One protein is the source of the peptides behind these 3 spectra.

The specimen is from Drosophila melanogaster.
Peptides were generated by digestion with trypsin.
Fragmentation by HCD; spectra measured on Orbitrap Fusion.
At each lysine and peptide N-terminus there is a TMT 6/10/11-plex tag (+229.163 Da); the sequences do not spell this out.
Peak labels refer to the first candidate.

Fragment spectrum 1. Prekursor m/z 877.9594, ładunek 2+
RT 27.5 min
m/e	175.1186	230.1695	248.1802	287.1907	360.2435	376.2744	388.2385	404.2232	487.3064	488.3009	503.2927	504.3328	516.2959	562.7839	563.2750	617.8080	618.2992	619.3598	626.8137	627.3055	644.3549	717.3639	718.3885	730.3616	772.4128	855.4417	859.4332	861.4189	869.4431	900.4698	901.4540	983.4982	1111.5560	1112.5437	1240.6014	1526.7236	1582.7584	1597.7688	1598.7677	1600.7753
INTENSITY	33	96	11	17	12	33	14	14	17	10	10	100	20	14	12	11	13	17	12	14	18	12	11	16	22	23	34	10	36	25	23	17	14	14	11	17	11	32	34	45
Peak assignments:
y1	175.1186
y3	404.2232
y4	503.2927
y6	718.3885
y7	855.4417
y8	983.4982
y9	1111.5560
b1	287.1907
b2	388.2385
b3	516.2959
b4	644.3549
b5	772.4128
b6	900.4698
b8(2+)	562.7839
b9(2+)	626.8137
b9-H2O(2+)	617.8080
b9-NH3(2+)	618.2992
a2	360.2435
a3	488.3009
prec-NH3(2+)	869.4431
cleaved tag	230.1695
Rank 1: GTQQQQHSQVTQR (99%)

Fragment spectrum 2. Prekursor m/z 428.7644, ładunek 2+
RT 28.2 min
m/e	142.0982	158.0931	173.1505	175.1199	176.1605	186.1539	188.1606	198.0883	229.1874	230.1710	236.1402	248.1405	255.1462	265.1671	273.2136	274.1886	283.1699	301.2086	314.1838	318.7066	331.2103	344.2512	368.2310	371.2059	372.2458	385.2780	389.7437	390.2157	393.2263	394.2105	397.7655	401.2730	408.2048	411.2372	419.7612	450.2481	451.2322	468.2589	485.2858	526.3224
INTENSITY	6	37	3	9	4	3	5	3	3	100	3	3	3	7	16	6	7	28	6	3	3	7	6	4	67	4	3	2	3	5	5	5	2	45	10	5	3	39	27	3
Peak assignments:
y1	175.1199
y2	274.1886
y3	331.2103
y5	485.2858
b1	301.2086
b2	372.2458
b4	526.3224
y1-NH3	158.0931
y3-NH3	314.1838
y4-NH3	411.2372
y5-NH3	468.2589
a1	273.2136
a2	344.2512
a3	401.2730
prec-H2O(2+)	419.7612
cleaved tag	230.1710
Rank 1: AAGPGVR (95%)

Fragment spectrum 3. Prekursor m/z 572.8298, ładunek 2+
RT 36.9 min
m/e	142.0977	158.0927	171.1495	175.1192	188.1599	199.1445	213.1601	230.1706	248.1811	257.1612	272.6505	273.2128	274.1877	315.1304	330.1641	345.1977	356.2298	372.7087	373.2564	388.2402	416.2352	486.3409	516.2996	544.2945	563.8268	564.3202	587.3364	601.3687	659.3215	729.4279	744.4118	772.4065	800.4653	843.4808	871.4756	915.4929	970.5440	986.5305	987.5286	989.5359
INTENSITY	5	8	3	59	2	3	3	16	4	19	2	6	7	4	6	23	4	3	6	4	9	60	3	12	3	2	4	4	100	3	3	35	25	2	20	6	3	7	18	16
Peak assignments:
y1	175.1192
y2	274.1877
y3	373.2564
y4	486.3409
y5	601.3687
y6	729.4279
y7	800.4653
b1	345.1977
b2	416.2352
b3	544.2945
b4	659.3215
b5	772.4065
b6	871.4756
b7	970.5440
y1-NH3	158.0927
y2-NH3	257.1612
y3-NH3	356.2298
a2	388.2402
a3	516.2996
a5	744.4118
a6	843.4808
prec-H2O(2+)	563.8268
prec-NH3(2+)	564.3202
int(VV-CO)	171.1495
int(VV)	199.1445
int(IV)	213.1601
int(AQD)	315.1304
cleaved tag	230.1706
Rank 1: DAQDIVVR (99%)

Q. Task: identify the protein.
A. PDZ and LIM domain protein Zasp (Zasp52, A1ZA47).